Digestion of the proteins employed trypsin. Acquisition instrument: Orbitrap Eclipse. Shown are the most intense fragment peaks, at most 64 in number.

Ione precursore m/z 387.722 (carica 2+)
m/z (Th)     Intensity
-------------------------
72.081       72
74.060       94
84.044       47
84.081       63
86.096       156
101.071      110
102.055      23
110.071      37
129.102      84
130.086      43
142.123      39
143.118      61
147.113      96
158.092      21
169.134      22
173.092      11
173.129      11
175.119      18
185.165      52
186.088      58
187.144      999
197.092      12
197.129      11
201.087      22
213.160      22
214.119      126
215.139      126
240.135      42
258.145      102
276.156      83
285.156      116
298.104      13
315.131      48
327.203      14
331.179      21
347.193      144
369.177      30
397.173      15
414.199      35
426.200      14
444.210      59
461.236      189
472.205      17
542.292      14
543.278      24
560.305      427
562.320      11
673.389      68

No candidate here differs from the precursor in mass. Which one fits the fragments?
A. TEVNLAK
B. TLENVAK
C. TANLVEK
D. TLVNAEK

Answer: D
b and y ions that find a matching peak: 3 for A, 4 for B, 4 for C and 7 for D.

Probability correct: 99%
Annotated peaks: 187.144 [a2], 560.305 [y5], 461.236 [y4], 86.096 [imm. L/I], 347.193 [y3], 215.139 [b2], 214.119 [VN internal], 285.156 [VNA internal], 258.145 [y2-18], 147.113 [y1], 74.060 [a1], 129.102 [y1-18], 276.156 [y2], 72.081 [imm. V], 673.389 [y6], 84.081 [imm. K-17], 444.210 [y4-17], 186.088 [NA internal], 185.165 [LV-28 internal], 315.131 [NAE internal], 84.044 [imm. E-18], 130.086 [y1-17], 414.199 [VNAE internal], 543.278 [y5-17], 102.055 [imm. E], 201.087 [AE internal], 213.160 [LV internal], 158.092 [NA-28 internal], 327.203 [LVN internal], 542.292 [y5-18], 197.129 [b2-18], 173.092 [AE-28 internal]